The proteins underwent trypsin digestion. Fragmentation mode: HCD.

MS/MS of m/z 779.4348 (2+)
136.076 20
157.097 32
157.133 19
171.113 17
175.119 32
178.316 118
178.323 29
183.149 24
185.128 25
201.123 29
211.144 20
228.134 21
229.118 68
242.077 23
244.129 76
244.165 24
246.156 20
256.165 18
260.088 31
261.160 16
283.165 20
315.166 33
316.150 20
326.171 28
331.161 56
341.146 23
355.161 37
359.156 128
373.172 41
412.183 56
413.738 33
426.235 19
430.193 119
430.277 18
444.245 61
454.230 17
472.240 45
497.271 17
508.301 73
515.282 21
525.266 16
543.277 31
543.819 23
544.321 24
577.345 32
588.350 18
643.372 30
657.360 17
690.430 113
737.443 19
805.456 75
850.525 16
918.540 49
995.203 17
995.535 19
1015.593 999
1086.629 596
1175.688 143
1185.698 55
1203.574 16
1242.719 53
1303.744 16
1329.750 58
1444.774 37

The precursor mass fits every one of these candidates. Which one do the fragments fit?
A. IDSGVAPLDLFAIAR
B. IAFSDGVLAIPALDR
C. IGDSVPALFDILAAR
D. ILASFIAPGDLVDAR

Answer: A

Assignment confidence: confident
Fragment annotation: y1 at 175.12 | y2 at 246.16 | y4 at 430.28 | y5 at 577.35 | y6 at 690.43 | y7 at 805.46 | y8 at 918.54 | y9 at 1015.59 | y9^2 at 508.30 | y10 at 1086.63 | y10^2 at 543.82 | y11 at 1185.70 | y12 at 1242.72 | y13 at 1329.75 | y14 at 1444.77 | b2 at 229.12 | b3 at 316.15 | b4 at 373.17 | b5 at 472.24 | b6 at 543.28 | b4-H2O at 355.16 | b5-H2O at 454.23 | b6-H2O at 525.27 | a2 at 201.12 | a5 at 444.25 | a6 at 515.28 | int(GV) at 157.10 | int(AI-CO) at 157.13 | int(VA) at 171.11 | int(PL-CO) at 183.15 | int(AI) at 185.13 | int(PL) at 211.14 | int(GVA) at 228.13 | int(DSG-H2O) at 242.08 | int(SGV) at 244.13 | int(AIA) at 256.17 | int(DSG) at 260.09 | int(LF) at 261.16 | int(SGVA) at 315.17 | int(PLD) at 326.17 | int(DSGV) at 359.16 | int(PLDLFA) at 657.36 | y10^2 iso1 at 544.32